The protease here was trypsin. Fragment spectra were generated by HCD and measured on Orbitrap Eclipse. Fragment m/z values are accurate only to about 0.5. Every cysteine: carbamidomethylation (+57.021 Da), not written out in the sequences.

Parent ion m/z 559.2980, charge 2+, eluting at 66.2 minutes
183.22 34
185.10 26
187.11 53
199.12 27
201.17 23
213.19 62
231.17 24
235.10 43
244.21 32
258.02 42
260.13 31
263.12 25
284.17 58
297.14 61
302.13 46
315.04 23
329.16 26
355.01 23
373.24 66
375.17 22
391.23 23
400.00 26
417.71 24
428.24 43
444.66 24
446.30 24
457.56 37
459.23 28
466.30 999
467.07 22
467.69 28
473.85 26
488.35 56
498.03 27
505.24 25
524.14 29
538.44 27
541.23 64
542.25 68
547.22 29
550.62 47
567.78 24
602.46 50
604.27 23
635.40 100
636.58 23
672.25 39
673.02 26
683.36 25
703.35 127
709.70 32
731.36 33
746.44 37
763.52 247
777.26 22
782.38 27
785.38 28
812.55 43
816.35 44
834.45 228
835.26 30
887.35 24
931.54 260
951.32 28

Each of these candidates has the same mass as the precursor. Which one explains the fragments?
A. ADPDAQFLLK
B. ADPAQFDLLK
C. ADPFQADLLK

B, peptide ADPAQFDLLK. Ion types: b and y; matched: 9 for A, 13 for B and 10 for C.

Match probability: 99%
Labelled peaks: 260.13 [y2] | 488.35 [y4] | 635.40 [y5] | 763.52 [y6] | 834.45 [y7] | 931.54 [y8] | 466.30 [y8++] | 187.11 [b2] | 284.17 [b3] | 746.44 [y6-NH3] | 636.58 [y5 iso1] | 835.26 [y7 iso1]